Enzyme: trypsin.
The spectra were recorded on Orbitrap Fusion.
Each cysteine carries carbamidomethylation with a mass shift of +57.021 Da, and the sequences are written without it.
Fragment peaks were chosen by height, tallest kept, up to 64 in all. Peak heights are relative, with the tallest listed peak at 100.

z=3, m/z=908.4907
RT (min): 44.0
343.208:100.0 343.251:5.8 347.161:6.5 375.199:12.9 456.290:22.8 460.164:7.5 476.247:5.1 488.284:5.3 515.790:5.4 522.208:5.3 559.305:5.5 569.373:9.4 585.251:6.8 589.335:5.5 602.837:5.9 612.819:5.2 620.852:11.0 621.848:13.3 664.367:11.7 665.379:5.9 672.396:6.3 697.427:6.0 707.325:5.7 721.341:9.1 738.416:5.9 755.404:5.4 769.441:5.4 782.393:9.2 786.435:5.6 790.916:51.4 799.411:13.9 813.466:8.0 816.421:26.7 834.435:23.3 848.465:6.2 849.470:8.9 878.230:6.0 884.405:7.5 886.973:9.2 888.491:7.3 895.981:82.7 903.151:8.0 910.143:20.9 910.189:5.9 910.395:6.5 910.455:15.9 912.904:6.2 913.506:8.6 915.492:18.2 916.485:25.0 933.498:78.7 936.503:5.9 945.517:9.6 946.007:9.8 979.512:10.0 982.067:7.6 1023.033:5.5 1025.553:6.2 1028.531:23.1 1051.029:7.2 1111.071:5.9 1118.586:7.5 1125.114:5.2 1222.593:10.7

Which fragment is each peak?
343.21 y3 | 895.98 y16^2 | 933.50 b9 | 790.92 y14^2 | 816.42 b8-H2O | 834.44 b8 | 1028.53 y9 | 456.29 y4 | 915.49 b9-H2O | 375.20 b3 | 664.37 int PLPIEN | 945.52 y17^2 | 569.37 y5 | 782.39 y14-NH3^2 | 886.97 y16-H2O^2 | 913.51 y8 | 460.16 int DTDQ | 1118.59 y21^2 | 697.43 y6 | 936.50 y17-H2O^2 | 589.34 b5 | 488.28 b4 | 612.82 y11-NH3^2

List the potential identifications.
FNILTSSAVPLPIENVDTDQIIPAR, probability 99%

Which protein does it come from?
3-isopropylmalate dehydratase (SAMN02927916_0628, A0ABY0L8E2, Flavobacterium anhuiense), residues 6 to 30; it is shared, with other genes numbering 1.

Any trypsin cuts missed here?
No site was missed.